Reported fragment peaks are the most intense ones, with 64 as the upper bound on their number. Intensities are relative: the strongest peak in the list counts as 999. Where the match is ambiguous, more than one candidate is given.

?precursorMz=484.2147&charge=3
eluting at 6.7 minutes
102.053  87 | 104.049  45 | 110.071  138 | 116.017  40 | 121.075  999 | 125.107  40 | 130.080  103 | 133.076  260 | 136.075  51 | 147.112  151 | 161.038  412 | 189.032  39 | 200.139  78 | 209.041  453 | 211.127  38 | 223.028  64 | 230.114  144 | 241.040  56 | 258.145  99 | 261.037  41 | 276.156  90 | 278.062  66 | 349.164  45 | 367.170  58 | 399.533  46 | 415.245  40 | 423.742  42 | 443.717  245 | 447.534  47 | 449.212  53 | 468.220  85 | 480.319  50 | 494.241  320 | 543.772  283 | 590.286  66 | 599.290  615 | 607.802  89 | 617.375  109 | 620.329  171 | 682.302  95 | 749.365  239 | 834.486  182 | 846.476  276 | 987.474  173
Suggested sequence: SC[+45.9877]QVTHEGSTVEK
How sure: firm
Mods: methylthio (MMTS) blocking on C2 | Elemental formula: C57H95N17O23S2 | Intensity explained: 47% | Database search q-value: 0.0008 | Termini: one end was not made by the enzyme | Residues the ladder does not order: G8-V11
Matched peaks: 147.112 y(1) +K, 276.156 y(2) +E, 620.329 y(6), 749.365 y(7) +E, 443.717 y(8)++ +H, 987.474 y(9) +T, 494.241 y(9)++, 543.772 y(10)++ +V, 607.802 y(11)++ +Q, 682.302 y(12)++ +C[+45.9877], 258.145 y(2)-H2O, 599.290 y(11)-NH3++, 209.041 a(2), 278.062 internal C[+45.9877]Q, 110.071 imm(H)

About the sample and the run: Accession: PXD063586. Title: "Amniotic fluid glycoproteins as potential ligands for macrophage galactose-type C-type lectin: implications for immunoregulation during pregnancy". Derived from Homo sapiens. Experimental condition: material: amniotic fluid. Proteins were subjected to digestion with trypsin. Which instrument? Orbitrap Exploris 480.